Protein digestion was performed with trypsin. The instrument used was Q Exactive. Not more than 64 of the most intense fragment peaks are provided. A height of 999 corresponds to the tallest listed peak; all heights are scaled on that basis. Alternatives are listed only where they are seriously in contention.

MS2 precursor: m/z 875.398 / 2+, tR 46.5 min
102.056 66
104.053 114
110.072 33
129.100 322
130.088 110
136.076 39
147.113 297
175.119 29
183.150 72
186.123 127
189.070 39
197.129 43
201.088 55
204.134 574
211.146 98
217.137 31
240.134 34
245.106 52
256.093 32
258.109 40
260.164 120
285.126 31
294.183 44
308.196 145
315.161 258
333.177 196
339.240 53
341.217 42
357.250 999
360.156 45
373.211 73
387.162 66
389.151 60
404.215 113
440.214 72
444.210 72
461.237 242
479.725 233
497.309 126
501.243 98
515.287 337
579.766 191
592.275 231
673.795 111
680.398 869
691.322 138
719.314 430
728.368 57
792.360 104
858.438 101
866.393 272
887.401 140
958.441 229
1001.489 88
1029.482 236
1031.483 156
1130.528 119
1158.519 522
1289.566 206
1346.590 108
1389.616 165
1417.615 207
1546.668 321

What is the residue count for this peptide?
18 residues in total.

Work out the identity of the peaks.
102.056 [immonium E], 104.053 [immonium M], 130.088 [y(1)-17], 147.113 [y(1)], 186.123 [y(2)-18], 189.070 [internal-MG], 201.088 [internal-AE], 204.134 [y(2)], 240.134 [internal-PAA], 258.109 [internal-GAE], 333.177 [y(3)], 389.151 [internal-AEMG], 404.215 [y(4)], 440.214 [internal-PAAAE], 444.210 [b(9)^2], 461.237 [y(5)], 479.725 [b(10)^2], 501.243 [b(5)], 579.766 [b(12)^2], 592.275 [y(6)], 673.795 [b(14)^2], 691.322 [a(7)], 719.314 [b(7)], 792.360 [y(8)], 866.393 [precursor-18^2], 887.401 [b(9)], 958.441 [b(10)], 1001.489 [a(11)], 1029.482 [b(11)], 1031.483 [y(11)], 1130.528 [a(12)], 1158.519 [b(12)], 1289.566 [b(13)], 1346.590 [b(14)], 1417.615 [b(15)], 1546.668 [b(16)]

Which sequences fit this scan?
RGSAESMPAAAEMGAEGK
Confidence: secure, 99%

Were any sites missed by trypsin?
The sequence shows 1: after R1.